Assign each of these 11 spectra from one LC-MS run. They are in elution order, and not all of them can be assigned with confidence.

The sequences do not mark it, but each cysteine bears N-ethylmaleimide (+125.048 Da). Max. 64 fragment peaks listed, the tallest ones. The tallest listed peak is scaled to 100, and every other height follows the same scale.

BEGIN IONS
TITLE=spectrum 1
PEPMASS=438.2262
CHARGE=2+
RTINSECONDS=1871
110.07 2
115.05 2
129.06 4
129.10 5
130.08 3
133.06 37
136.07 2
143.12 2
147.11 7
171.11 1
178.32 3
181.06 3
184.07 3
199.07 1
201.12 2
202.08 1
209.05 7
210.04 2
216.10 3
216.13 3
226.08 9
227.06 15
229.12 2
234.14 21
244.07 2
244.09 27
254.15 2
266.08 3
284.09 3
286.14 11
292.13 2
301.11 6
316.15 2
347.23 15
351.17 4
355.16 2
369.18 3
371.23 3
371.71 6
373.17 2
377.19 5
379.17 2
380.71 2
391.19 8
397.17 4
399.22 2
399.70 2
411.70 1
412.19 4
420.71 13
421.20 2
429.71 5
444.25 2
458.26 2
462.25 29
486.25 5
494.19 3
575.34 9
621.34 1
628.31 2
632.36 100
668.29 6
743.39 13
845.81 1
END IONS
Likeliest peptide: DQGIDLSK 98%
Modified residues: none | Monoisotopic mass: 874.4396 Da | Precursor mass error: -2.0 ppm | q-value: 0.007 | Observed mass: 874.438 Da
Ion assignments: 632.36 = y6, 462.25 = y4, 244.09 = b2, 234.14 = y2, 227.06 = b2-NH3, 347.23 = y3, 743.39 = y7-NH3, 286.14 = internal GID, 226.08 = b2-H2O, 575.34 = y5, 147.11 = y1, 371.71 = y7-H2O++, 301.11 = b3, 429.71 = precursor-NH3++, 129.10 = y1-H2O, 397.17 = b4-NH3, 130.08 = y1-NH3, 216.13 = y2-H2O, 216.10 = a2, 284.09 = b3-NH3, 399.22 = internal GIDL, 444.25 = y4-H2O, 380.71 = y7++, 143.12 = internal GI-CO, 316.15 = internal DLS, 201.12 = internal LS, 229.12 = internal ID, 171.11 = internal GI

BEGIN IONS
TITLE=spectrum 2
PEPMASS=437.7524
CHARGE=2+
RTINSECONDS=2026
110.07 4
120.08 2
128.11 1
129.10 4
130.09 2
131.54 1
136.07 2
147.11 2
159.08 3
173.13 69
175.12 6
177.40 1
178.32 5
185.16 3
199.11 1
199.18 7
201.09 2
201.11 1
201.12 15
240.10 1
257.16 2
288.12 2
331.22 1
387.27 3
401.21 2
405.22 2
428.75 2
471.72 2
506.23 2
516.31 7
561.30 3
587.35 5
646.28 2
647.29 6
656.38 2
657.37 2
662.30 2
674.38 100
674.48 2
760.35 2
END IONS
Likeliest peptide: TVSAELVR 85%
Modified residues: none | Monoisotopic mass: 873.4920 Da | Precursor mass error: -2.0 ppm | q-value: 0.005 | Observed mass: 873.490 Da
Ion assignments: 674.38 = y6, 173.13 = a2, 201.12 = b2, 516.31 = y4, 175.12 = y1, 587.35 = y5, 159.08 = internal SA, 387.27 = y3, 288.12 = internal SAE, 428.75 = precursor-H2O++, 257.16 = y2-NH3, 201.09 = internal AE

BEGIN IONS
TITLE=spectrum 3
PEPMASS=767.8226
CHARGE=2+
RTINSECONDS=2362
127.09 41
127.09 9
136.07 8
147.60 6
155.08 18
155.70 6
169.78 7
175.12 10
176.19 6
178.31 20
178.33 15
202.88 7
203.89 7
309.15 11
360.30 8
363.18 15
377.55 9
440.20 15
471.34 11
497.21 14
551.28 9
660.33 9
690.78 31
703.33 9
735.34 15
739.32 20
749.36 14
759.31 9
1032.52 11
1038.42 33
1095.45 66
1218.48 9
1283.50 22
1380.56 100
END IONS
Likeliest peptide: GPPGMGPGQYDDGMR 95%
Modified residues: none | Monoisotopic mass: 1533.6340 Da | Precursor mass error: -2.2 ppm | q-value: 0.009 | Species: Rhodotorula toruloides | Observed mass: 1533.631 Da
Ion assignments: 1380.56 = y13, 1095.45 = y10, 127.09 = a2, 1038.42 = y9, 690.78 = y13++, 1283.50 = y12, 739.32 = y14++, 155.08 = b2, 440.20 = b5, 363.18 = y3, 497.21 = b6, 309.15 = b4, 175.12 = y1, 759.31 = precursor-NH3++, 136.07 = Y immonium

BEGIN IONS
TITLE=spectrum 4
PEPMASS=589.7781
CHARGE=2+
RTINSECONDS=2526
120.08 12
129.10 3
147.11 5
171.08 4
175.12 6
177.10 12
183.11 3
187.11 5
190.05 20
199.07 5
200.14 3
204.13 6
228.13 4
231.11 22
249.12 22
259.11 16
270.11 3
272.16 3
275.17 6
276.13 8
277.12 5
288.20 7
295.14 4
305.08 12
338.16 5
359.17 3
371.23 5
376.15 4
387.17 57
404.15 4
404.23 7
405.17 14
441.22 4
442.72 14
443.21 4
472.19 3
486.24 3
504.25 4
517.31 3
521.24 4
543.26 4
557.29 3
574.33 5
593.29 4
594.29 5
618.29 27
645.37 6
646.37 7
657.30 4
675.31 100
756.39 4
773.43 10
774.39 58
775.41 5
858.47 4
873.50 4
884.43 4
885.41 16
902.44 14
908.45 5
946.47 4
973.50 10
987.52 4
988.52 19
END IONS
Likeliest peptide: no reliable match
Observed mass: 1177.542 Da

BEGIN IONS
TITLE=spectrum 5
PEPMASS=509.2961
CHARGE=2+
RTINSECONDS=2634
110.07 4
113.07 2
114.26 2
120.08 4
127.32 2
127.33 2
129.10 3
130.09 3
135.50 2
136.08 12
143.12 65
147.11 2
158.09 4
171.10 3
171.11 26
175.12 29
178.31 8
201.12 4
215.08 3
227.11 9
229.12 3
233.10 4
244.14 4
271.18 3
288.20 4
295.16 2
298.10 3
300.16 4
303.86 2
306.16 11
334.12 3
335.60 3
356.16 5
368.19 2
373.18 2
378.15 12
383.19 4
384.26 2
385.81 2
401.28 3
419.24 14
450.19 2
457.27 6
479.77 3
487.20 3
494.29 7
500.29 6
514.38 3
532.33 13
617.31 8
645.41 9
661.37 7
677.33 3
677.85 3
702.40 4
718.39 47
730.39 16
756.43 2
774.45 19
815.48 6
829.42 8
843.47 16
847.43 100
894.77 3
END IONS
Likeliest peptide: SREMLLLR 95%
Modified residues: none | Monoisotopic mass: 1016.5801 Da | Precursor mass error: -2.4 ppm | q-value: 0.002 | Observed mass: 1016.578 Da
Ion assignments: 175.12 = y1, 774.45 = y6, 730.39 = b6, 843.47 = b7, 645.41 = y5, 227.11 = b2-NH3, 617.31 = b5, 500.29 = precursor-H2O++, 815.48 = a7, 457.27 = y7-NH3++, 356.16 = b3-NH3, 244.14 = b2, 288.20 = y2, 158.09 = y1-NH3, 702.40 = a6, 300.16 = b5-H2O++, 487.20 = b4-NH3, 401.28 = y3, 514.38 = y4, 271.18 = y2-NH3, 756.43 = y6-H2O, 373.18 = b3, 384.26 = y3-NH3

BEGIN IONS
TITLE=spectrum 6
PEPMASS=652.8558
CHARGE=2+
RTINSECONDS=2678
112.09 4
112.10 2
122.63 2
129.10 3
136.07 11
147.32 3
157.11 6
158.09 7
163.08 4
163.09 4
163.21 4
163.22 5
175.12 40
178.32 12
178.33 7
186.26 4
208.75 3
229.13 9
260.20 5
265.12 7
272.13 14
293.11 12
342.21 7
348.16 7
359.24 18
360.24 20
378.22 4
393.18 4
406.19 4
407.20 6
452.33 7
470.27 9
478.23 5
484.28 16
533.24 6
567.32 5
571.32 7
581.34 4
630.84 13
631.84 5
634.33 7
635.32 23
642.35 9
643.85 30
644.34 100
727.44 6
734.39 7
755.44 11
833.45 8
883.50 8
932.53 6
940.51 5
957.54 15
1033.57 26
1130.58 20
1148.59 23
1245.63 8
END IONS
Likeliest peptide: not identified
Observed mass: 1303.697 Da

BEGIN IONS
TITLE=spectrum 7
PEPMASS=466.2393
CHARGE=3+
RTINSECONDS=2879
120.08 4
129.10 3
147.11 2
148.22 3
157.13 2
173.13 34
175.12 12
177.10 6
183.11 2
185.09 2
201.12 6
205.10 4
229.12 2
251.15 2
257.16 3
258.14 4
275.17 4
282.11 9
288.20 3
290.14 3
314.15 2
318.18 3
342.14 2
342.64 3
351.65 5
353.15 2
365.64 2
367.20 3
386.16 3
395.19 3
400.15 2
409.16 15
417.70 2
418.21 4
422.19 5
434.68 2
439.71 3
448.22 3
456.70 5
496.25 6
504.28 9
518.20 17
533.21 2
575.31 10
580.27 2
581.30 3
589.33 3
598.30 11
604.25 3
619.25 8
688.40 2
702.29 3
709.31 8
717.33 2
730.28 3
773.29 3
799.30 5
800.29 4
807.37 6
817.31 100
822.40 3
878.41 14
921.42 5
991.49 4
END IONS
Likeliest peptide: LHEAEELASELR 90%
Modified residues: none | Monoisotopic mass: 1395.6994 Da | Precursor mass error: -2.4 ppm | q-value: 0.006 | Observed mass: 1395.696 Da
Ion assignments: 175.12 = y1, 575.31 = y5, 504.28 = y4, 709.31 = b6, 822.40 = b7, 288.20 = y2, 580.27 = b5, 251.15 = b2, 688.40 = y6

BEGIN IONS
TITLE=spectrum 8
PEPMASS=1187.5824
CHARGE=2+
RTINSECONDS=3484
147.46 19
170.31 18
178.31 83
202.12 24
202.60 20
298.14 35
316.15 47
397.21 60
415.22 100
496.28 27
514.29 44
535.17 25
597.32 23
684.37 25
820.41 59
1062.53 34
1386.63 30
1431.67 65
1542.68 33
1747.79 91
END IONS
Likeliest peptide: not identified
Observed mass: 2373.150 Da

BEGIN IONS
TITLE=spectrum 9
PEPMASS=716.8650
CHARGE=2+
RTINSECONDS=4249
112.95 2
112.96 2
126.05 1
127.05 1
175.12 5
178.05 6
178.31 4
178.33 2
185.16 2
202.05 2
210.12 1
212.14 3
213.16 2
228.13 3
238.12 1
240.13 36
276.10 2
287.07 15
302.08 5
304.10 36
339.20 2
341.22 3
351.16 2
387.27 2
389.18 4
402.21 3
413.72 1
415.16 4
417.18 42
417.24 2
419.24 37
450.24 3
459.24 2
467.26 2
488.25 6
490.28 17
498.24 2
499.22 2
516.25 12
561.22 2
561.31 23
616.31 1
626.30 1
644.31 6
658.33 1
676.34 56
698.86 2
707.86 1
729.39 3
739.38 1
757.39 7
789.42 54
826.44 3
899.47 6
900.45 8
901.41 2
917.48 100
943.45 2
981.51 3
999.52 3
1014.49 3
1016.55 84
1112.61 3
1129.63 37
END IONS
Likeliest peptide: unknown
Observed mass: 1431.715 Da

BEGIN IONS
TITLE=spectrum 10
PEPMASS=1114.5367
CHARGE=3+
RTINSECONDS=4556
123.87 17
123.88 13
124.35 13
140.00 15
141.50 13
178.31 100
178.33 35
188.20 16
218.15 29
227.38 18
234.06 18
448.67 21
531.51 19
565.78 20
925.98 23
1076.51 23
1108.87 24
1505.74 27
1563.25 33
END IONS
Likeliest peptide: not identified
Observed mass: 3340.588 Da

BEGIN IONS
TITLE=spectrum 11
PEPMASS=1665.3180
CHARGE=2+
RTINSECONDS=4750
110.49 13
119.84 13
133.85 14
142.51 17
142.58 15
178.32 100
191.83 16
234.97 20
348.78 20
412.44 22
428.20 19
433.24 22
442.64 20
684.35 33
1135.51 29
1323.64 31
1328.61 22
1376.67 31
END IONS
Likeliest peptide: AELEQLPSNLSQSDLSQLGLASDNGESLASQK 60%
Observed mass: 3328.621 Da
Ion assignments: 684.35 = b6, 1323.64 = y26++, 1376.67 = y14, 1135.51 = y11, 433.24 = y4

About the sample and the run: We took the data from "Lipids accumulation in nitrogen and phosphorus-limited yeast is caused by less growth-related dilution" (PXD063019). Species listed for the study: Yarrowia lipolytica and Rhodotorula toruloides. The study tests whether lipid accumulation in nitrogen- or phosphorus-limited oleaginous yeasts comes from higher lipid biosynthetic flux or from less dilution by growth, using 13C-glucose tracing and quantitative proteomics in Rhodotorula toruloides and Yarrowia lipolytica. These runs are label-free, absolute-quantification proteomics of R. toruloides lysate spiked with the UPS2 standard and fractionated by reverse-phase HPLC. Sample details: strain: IFO0880; material: cells; method: label-free data-dependent acquisition, Orbitrap Fusion Lumos. Proteins were digested with trypsin. Fragmentation technique: HCD.